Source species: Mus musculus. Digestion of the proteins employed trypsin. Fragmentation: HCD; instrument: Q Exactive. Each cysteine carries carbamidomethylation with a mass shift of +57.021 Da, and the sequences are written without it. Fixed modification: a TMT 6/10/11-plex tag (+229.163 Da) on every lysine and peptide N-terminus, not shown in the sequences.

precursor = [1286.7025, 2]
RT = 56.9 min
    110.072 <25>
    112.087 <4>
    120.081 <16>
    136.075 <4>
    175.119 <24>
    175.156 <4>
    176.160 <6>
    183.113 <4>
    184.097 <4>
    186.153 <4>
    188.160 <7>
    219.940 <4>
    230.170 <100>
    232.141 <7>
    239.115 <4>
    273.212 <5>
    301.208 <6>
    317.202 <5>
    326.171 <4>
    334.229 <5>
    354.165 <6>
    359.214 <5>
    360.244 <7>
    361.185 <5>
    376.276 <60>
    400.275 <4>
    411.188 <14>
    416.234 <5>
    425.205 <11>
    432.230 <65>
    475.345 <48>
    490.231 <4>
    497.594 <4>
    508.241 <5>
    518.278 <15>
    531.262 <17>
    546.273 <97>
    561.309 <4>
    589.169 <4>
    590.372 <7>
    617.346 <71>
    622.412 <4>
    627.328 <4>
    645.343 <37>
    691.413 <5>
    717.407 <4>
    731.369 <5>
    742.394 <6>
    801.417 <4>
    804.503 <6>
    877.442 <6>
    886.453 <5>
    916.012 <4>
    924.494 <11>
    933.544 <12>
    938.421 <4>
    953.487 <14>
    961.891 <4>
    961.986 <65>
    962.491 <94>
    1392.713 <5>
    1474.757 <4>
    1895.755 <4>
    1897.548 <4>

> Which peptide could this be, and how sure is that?
SDNVPPPTDLQFVELTDVK (99%)

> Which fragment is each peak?
y1	376.276
y2	475.345
y3	590.372
y4	691.413
y5	804.503
y6	933.544
y14²⁺	916.012
b1	317.202
b2	432.230
b3	546.273
b4	645.343
b5	742.394
b4-H2O	627.328
a3	518.278
a4	617.346
int(PPTD)	411.188
int(PPPTD)	508.241
imm. F	120.081
intact tag	230.170

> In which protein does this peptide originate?
Fibronectin (Fn1, P11276), residues 903 to 921.

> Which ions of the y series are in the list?
y1, y2, y3, y4, y5, y6 and y14.